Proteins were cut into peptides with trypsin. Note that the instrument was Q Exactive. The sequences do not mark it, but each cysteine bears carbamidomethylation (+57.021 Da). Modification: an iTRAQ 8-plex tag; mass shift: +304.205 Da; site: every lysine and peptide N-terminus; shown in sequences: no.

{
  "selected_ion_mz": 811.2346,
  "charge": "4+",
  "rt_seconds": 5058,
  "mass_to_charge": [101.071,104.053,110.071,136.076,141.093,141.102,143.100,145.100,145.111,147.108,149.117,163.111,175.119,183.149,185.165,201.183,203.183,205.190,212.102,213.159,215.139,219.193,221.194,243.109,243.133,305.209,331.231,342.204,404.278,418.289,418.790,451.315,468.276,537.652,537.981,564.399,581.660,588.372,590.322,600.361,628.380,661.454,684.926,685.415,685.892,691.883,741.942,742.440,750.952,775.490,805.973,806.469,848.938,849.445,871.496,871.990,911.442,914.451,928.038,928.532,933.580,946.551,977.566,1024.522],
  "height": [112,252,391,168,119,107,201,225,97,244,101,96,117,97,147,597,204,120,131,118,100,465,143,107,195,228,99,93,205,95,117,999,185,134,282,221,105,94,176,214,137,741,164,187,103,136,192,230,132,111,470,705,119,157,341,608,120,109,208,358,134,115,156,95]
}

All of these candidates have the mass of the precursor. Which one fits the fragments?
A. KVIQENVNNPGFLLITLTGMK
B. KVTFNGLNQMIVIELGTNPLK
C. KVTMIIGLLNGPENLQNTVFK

Select B (KVTFNGLNQMIVIELGTNPLK).

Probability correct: 98%
Interpreted peaks: 101.071 imm(Q), 104.053 imm(M), 185.165 IV-28 internal, 212.102 NP internal, 213.159 IV internal, 215.139 IE-28 internal, 243.109 NQ internal, 243.133 IE internal, 305.209 tag ion, 331.231 y3^2, 418.790 b2^2, 451.315 y1, 564.399 y2, 628.380 b6^2, 661.454 y3, 684.926 b7^2, 685.415 y10-18^2, 741.942 b8^2, 742.440 y11-17^2, 750.952 y11^2, 775.490 y4, 805.973 b9^2, 806.469 b9^2 M+1, 871.496 b10^2, 871.990 y13-17^2, 928.038 b11^2, 928.532 y14-18^2, 933.580 y6, 977.566 b12^2